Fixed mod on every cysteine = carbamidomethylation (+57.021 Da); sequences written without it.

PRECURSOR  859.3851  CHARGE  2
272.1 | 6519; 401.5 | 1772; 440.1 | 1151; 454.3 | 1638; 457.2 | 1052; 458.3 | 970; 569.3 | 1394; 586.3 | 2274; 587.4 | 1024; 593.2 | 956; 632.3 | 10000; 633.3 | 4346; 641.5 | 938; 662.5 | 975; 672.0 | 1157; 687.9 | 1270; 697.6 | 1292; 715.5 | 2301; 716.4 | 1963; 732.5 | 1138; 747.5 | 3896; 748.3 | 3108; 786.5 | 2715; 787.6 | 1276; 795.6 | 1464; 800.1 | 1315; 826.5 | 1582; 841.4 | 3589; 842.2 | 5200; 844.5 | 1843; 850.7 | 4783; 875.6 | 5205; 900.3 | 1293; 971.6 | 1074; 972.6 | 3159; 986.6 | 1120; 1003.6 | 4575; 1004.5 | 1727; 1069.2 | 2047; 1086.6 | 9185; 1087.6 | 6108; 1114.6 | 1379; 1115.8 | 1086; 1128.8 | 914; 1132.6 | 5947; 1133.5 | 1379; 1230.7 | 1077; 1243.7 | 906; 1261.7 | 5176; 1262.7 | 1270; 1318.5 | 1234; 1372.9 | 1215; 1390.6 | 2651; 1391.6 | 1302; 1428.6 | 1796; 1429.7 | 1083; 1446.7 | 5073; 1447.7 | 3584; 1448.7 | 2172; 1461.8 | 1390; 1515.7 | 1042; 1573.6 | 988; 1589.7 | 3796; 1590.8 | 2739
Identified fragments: {"y2 +PR": 272.1, "y6": 632.3, "y7 +D": 747.5, "y8 +Q": 875.6, "y9 +Q": 1003.6, "y10 +E": 1132.6, "y11 +E": 1261.7, "y12 +E": 1390.6, "y13 +A": 1461.8, "y15 +GA": 1589.7, "y15^2": 795.6, "b5": 457.2, "b6 +E": 586.3, "b7 +E": 715.5, "b9 +QQ": 971.6, "b10 +D": 1086.6, "b12 +SG": 1230.7, "b14 +SE": 1446.7, "y9-NH3": 986.6, "y10-H2O": 1114.6, "y11-H2O": 1243.7, "y14-NH3": 1515.7, "y15-H2O^2": 786.5, "b6-NH3": 569.3, "b8-NH3": 826.5, "b14-H2O": 1428.6, "parent-H2O^2": 850.7, "b6 M+1": 587.4, "y6 M+1": 633.3, "y9 M+1": 1004.5, "b10 M+1": 1087.6, "y10-H2O M+1": 1115.8, "y10 M+1": 1133.5, "y11 M+1": 1262.7, "y12 M+1": 1391.6, "b14 M+1": 1447.7, "y15 M+1": 1590.8}
Putative peptide: KGAAEEEQQDSGSEPR (confident)
Chemical formula: C67H108N22O31 | Bonds covered: 11 of 15 | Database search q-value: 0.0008 | From protein: Probable ATP-dependent RNA helicase DDX41 (DDX41, Q9UJV9) | Taxon: Homo sapiens | Precursor neutral mass: 1716.756 Da

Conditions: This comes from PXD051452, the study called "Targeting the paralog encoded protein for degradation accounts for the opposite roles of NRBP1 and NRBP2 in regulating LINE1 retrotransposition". This sample is of Homo sapiens origin. CHAPS lysis, anti-NRBP1/2 or IgG immunoprecipitation on Protein G Dynabeads, 4–12% Bis-Tris gel, in-gel trypsin digestion; nanoLC C18 on LTQ Orbitrap XL (TOP5) or Orbitrap Elite (TOP25), data-dependent acquisition. Digestion protease: trypsin. Low-resolution MS/MS; allow 0.5 m/z on fragment masses.